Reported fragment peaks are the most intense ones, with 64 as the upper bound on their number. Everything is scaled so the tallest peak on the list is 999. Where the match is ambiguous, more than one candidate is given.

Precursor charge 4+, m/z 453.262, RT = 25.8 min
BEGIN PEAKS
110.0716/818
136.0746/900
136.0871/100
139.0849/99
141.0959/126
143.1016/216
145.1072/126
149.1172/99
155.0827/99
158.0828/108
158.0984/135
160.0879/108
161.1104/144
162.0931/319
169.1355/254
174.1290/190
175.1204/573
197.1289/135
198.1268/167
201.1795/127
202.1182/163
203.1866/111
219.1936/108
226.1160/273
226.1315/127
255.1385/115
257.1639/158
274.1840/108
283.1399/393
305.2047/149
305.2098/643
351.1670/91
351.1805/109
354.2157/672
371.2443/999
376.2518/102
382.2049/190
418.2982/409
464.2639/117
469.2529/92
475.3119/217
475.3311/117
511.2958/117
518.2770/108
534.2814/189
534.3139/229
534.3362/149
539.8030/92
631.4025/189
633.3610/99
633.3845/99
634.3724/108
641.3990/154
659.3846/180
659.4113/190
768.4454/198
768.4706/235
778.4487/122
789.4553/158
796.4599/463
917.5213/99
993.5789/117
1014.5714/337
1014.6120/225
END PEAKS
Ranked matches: {"[+304.2054]-LGPSHPQGVVYPVR": 0.99}
Modifications: an iTRAQ 8-plex tag on the N-terminus; Formula: C76[13C]7H132N23[15N]O21; Calculated mass: 1809.0204 Da; Explained intensity: 57%; Cleavages seen: 12 of 13; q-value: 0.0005; Source protein: Heparan sulfate proteoglycan 2 (HSPG2, A0ABI8AJX6); Protein positions: 2552-2565; Observed mass: 1809.019 Da
Peaks accounted for:
* 110.0716 = immonium H
* 136.0746 = immonium Y
* 155.0827 = int(GP)
* 169.1355 = int(PV-CO)
* 175.1204 = y1
* 197.1289 = int(PV)
* 257.1639 = y2-NH3
* 274.1840 = y2
* 283.1399 = int(PQG)
* 354.2157 = y3-NH3
* 371.2443 = y3
* 418.2982 = b1
* 475.3119 = b2
* 511.2958 = b7^2+
* 534.3139 = y4
* 539.8030 = b8^2+
* 633.3610 = y5
* 641.3990 = b4-H2O
* 659.4113 = b4
* 768.4706 = a5
* 778.4487 = b5-H2O
* 789.4553 = y7
* 796.4599 = b5
* 917.5213 = y8
* 1014.5714 = y9

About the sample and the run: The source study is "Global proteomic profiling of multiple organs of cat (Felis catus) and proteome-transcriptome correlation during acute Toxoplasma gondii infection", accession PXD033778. The sample was taken from Felis catus. Conditions of this sample: time: 7 days post-infection. The protease here was trypsin. The mass spectrometer was TripleTOF 5600.